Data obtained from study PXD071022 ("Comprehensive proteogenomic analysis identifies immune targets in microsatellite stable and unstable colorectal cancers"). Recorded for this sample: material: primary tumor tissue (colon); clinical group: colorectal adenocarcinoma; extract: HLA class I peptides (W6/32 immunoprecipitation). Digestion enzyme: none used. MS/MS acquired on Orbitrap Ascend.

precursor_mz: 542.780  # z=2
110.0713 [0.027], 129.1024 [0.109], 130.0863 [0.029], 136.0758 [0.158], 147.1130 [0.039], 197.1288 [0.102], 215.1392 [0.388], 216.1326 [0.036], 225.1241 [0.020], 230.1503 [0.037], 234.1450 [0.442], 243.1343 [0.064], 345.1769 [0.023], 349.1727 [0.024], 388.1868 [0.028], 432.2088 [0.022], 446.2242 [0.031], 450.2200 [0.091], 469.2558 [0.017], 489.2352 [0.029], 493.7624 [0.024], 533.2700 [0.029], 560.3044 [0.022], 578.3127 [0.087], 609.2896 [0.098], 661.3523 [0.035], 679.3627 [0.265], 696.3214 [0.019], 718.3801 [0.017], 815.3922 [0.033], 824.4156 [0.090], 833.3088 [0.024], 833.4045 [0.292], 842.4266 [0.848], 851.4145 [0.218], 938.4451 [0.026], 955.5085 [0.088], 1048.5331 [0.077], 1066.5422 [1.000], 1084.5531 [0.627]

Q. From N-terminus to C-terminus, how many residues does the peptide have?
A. Residue count: 9.

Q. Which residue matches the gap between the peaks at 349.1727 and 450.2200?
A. The difference is 101.0473, which corresponds to threonine (T), residue mass 101.0477.

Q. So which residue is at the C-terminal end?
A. Lysine (K)

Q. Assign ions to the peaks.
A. y1 at 147.1130, y2 at 234.1450, y3 at 349.1727, y4 at 450.2200, y5 at 578.3127, y6 at 679.3627, y7 at 842.4266, y8 at 955.5085, b2 at 243.1343, b7 at 851.4145, b8 at 938.4451, y1-H2O at 129.1024, y1-NH3 at 130.0863, y2-H2O at 216.1326, y4-H2O at 432.2088, y5-H2O at 560.3044, y6-H2O at 661.3523, y7-H2O at 824.4156, y8-H2O++ at 469.2558, b2-H2O at 225.1241, b3-H2O at 388.1868, b4-H2O at 489.2352, b6-H2O at 718.3801, b7-H2O at 833.4045, a2 at 215.1392, prec at 1084.5531, int TK at 230.1503, int KTD at 345.1769, int TKTD at 446.2242, imm(Y) at 136.0758

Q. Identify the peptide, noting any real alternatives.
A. EIYTKTDSK
How sure: near certain, 99%
Also possible: -

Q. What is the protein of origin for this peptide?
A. A-kinase anchor protein 13 (AKAP13, Q12802), residues 2203 to 2211.

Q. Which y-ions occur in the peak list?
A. y1, y2, y3, y4, y5, y6, y7 and y8.

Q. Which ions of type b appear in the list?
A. b2, b7 and b8.

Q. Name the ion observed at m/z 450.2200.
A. At m/z 450.2200 the ion is y4, which denotes the last 4 residues (TDSK), charge 1+.